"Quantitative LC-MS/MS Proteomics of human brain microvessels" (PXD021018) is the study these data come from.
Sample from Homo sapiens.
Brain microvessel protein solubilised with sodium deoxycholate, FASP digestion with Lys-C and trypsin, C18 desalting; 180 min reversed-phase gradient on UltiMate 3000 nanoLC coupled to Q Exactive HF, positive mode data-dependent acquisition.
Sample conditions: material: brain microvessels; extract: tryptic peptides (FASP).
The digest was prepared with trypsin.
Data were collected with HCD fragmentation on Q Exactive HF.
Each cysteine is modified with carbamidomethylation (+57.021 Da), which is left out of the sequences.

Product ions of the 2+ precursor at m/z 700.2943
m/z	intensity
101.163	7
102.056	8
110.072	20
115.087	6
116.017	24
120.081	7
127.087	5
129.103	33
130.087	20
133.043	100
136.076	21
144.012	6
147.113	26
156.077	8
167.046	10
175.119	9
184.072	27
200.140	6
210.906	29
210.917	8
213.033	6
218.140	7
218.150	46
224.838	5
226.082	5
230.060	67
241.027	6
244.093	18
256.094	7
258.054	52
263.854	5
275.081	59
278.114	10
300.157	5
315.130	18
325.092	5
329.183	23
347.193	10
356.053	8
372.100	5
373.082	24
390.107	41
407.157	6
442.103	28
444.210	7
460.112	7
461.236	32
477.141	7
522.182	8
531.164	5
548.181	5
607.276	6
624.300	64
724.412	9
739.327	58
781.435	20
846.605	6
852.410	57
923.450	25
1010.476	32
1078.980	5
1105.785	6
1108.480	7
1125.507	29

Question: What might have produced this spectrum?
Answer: CNDSALDYNEAK - 0.99

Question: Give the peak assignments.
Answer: 147.113: y1, 218.150: y2, 347.193: y3, 461.236: y4, 624.300: y5, 739.327: y6, 852.410: y7, 923.450: y8, 1010.476: y9, 1125.507: y10, 275.081: b2, 390.107: b3, 477.141: b4, 548.181: b5, 129.103: y1-H2O, 130.087: y1-NH3, 200.140: y2-H2O, 329.183: y3-H2O, 444.210: y4-NH3, 607.276: y5-NH3, 1108.480: y10-NH3, 258.054: b2-NH3, 372.100: b3-H2O, 373.082: b3-NH3, 460.112: b4-NH3, 133.043: a1, 226.082: internal NE-H2O, 244.093: internal NE, 278.114: internal YN, 300.157: internal ALD, 315.130: internal NEA, 407.157: internal YNE, 522.182: internal DYNE, 102.056: immonium E, 136.076: immonium Y

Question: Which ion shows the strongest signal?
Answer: The peak at m/z 133.043 is a1: the first residue (C), charge 1+, minus CO.

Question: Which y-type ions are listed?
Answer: y1, y2, y3, y4, y5, y6, y7, y8, y9 and y10.